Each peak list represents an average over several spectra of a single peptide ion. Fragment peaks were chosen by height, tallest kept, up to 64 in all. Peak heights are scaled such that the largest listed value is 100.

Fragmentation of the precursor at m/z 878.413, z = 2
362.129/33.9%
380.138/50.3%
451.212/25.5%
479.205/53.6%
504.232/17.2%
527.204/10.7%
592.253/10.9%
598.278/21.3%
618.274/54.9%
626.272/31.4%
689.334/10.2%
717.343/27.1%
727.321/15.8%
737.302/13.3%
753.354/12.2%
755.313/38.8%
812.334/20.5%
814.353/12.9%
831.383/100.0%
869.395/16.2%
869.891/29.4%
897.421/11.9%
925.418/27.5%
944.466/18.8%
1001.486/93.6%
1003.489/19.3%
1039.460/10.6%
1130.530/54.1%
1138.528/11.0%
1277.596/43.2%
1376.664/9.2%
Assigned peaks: [(362.129, "b3-H2O"), (380.138, "b3"), (451.212, "a4"), (479.205, "b4"), (504.232, "y4"), (598.278, "a5"), (618.274, "y5"), (626.272, "b5"), (717.343, "y6"), (727.321, "a6"), (737.302, "b6-H2O"), (753.354, "y13++"), (755.313, "b6"), (812.334, "b7"), (814.353, "y7-NH3"), (831.383, "y7"), (869.395, "precursor-H2O++"), (869.891, "precursor-NH3++"), (897.421, "a8"), (925.418, "b8"), (944.466, "y8"), (1001.486, "y9"), (1039.460, "b9"), (1130.530, "y10"), (1138.528, "b10"), (1277.596, "y11"), (1376.664, "y12")]
Peptide: YSEVFEGINVNNNEK
Estimated probability: 99%
Not ruled out: none
Modified residues: none
Cleavages seen: 10 of 14
Protein's organism: Zea mays
Order not shown by the fragments: Y1-S2, N12-K15

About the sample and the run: Origin (species): Zea mays. The method of fragmentation was CID.